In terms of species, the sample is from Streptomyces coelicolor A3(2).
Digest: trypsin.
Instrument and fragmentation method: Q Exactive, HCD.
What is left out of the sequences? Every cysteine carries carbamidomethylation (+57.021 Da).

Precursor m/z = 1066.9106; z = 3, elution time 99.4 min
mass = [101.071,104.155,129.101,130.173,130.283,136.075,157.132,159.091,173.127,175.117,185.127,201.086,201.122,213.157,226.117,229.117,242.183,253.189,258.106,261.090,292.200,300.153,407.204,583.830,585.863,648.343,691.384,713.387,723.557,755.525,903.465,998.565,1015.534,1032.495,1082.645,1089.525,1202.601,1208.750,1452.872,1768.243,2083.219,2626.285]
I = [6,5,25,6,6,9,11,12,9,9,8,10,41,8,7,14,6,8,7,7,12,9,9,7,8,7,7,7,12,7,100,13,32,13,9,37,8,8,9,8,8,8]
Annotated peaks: y8 = 903.465; b2 = 201.122; y10 = 1089.525; internal DI = 229.117; y9 = 1032.495; b10 = 998.565; internal LA-28 = 157.132; internal EA = 201.086; internal IGE = 300.153; a2 = 173.127; y3 = 407.204; y1 = 175.117; y11 = 1202.601; internal LA = 185.127; internal LV = 213.157; y5 = 648.343; internal GEA = 258.106; b12-18(2+) = 583.830; internal KL = 242.183; imm(Q) = 101.071
First choice: SLATGKLVDIGEAVGIIAAQSIGEPGTQLTMR at M+2
Confidence in the match: 0.90
Modified residues: none
Formula: C138H238N38O46S
Monoisotopic mass: 3195.7173 Da
Explained intensity: 60%
Backbone bonds with an ion: 9 of 31
Protein: DNA-directed RNA polymerase subunit beta' (rpoC, Q8CJT1)
Position in protein: 976-1007
Species: Streptomyces coelicolor
Neutral mass: 3197.710 Da (M+2 peak)
Order taken from the database: S1-L2, A3-I10, G11-S21, P25-T27, Q28-L29, T30-M31